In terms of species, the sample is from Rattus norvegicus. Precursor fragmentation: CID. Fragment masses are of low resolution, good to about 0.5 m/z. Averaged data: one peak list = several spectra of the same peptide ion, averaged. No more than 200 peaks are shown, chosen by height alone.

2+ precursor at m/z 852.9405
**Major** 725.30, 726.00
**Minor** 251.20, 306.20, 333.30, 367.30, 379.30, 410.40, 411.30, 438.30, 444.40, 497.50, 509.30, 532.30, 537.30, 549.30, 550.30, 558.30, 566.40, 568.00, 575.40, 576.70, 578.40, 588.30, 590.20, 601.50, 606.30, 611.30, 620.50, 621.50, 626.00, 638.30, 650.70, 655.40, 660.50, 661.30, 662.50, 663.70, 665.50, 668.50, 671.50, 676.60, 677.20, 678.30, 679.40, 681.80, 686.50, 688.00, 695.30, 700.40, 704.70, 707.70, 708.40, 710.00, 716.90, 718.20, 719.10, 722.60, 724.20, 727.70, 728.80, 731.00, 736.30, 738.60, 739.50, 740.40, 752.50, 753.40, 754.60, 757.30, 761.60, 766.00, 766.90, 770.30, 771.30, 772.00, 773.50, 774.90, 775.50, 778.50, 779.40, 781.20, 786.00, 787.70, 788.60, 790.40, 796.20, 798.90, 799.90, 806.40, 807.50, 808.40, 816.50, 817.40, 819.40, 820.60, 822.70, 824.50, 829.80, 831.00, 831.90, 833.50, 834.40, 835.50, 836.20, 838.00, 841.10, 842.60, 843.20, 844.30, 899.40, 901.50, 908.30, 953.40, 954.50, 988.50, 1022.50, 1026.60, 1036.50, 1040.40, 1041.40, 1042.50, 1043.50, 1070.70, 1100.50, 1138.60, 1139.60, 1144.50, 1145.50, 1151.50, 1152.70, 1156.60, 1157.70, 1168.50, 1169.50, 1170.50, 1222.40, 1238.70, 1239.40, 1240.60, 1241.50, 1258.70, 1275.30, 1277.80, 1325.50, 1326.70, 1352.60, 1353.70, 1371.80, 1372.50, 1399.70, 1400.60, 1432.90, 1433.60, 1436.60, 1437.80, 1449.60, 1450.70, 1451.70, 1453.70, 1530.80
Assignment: GVVPLAQSFKENEMR
Estimated confidence: almost certain, 99%
Other possibilities: none
Modified residues: none
Molecular formula: C74H121N21O23S
Order taken from the database: G1-V2, P4-L5, N12-E13, M14-R15
Annotated peaks:
306.20  y2
549.30  y4
678.30  y5
806.40  y6
953.40  y7
1040.40  y8
1168.50  y9
1239.40  y10
620.50  y10++
1449.60  y12
725.30  y12++
774.90  y13++
1399.70  b13
1151.50  y9-NH3
550.30  y4 iso1
679.40  y5 iso1
807.50  y6 iso1
954.50  y7 iso1
1041.40  y8 iso1
1152.70  y9-NH3 iso1
1169.50  y9 iso1
1240.60  y10 iso1
1400.60  b13 iso1
1450.70  y12 iso1